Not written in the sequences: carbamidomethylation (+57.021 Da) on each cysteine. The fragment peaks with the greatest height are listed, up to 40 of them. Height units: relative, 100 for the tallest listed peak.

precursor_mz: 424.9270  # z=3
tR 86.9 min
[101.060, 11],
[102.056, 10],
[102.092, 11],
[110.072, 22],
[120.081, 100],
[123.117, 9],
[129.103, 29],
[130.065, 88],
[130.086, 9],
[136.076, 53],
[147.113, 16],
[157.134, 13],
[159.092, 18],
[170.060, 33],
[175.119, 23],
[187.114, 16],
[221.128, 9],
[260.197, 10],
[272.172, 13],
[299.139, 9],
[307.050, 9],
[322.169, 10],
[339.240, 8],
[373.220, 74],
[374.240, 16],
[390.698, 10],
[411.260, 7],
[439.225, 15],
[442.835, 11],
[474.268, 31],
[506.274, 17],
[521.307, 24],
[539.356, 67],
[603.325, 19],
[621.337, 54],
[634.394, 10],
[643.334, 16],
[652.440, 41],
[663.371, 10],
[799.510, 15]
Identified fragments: 175.119 = y1 +R, 373.220 = y3 +PT, 187.114 = y3^2, 474.268 = y4 +T, 621.337 = y5 +F, 339.240 = b3 +KPI, 539.356 = b5 +SL, 652.440 = b6 +I, 799.510 = b7 +F, 603.325 = y5-18, 411.260 = internal-PISL, 120.081 = F immonium
First choice: KPISLIFTPTR
Est. probability: 99%
Mods: none
Calculated monoisotopic mass: 1271.7602 Da
Error: -0.8 ppm
Matched intensity: 47%
Cleavages seen: 6 of 10
Protein: ATP-dependent RNA helicase MAK5 (MAK5, P38112)
Neutral mass: 1271.759 Da

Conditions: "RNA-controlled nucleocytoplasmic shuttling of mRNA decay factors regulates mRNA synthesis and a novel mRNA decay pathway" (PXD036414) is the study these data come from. Species sampled: Saccharomyces cerevisiae. FLAG-tagged Xrn1 interactome affinity purified from yeast, separated by SDS-PAGE, in-gel trypsin digestion, LC-MS/MS on Q Exactive. Experimental condition: treatment: anti-FLAG pull-down (bait Xrn1-FLAG); extract: SDS-PAGE in-gel tryptic digest. Digestion: trypsin. Fragment spectra were generated by HCD and measured on Q Exactive.